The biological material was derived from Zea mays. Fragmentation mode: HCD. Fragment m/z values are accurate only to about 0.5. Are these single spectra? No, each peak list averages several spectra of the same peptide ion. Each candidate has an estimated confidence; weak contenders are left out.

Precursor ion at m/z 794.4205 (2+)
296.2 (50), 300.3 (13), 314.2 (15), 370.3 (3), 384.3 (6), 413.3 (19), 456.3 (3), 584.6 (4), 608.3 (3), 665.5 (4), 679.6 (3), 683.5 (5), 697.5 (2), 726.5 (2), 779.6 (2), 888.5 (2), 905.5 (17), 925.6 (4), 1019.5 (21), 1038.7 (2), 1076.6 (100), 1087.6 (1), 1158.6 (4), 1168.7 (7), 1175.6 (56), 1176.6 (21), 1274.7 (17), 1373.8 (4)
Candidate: ITVVVGNIPSSDSSGR (0.90)
Modified residues: none
Order not fixed by the main ion series: I1-T2, I8-S10, S11-R16
Fragment annotation:
608.3	y6
905.5	y9
1019.5	y10
1076.6	y11
1175.6	y12
1274.7	y13
1373.8	y14
314.2	b3
413.3	b4
683.5	b7
888.5	y9-NH3
1158.6	y12-NH3
296.2	b3-H2O
665.5	b7-H2O
779.6	b8-NH3
1176.6	y12 isotope